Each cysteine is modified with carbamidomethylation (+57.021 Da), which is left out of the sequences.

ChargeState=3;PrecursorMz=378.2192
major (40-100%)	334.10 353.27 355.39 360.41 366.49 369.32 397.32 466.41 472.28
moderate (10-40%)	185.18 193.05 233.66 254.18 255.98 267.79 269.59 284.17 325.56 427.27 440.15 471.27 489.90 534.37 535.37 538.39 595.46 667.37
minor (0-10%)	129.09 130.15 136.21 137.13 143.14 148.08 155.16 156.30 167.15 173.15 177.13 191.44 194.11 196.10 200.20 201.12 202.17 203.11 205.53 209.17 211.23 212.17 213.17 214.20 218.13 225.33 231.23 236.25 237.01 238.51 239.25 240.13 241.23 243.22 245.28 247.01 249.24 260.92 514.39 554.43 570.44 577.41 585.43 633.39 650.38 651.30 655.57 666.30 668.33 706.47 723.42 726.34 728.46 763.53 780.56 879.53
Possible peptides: {"DR[+10.0083]QQEIVVK[+8.0142]": "99%"}
Calculated monoisotopic mass: 1131.6367 Da | Matched intensity: 39% | Bonds covered: 6 of 8 | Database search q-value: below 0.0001 | Residues the ladder does not order: D1-Q3
Explained peaks: 137.13 [y1-H2O], 155.16 [y1], 233.66 [y4++], 254.18 [y2 or a2], 260.92 [b4-H2O++], 269.59 [b4++], 334.10 [b5++], 353.27 [y3], 440.15 [b7++], 466.41 [y4], 489.90 [b8++], 538.39 [b4], 577.41 [y5-H2O], 595.46 [y5], 667.37 [b5], 668.33 [b5 isotope], 706.47 [y6-NH3], 723.42 [y6], 780.56 [b6], 879.53 [b7]

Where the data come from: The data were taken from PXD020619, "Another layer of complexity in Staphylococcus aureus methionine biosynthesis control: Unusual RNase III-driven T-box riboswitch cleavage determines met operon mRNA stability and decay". The sample under study is from Staphylococcus aureus subsp. aureus str. Newman. The sample: strain: Newman; material: cells; medium: chemically defined medium without methionine; treatment: methionine addition after methionine deprivation; dose: 10 mM methionine. Digestion: trypsin. Expect fragment mass errors of up to 0.5 m/z.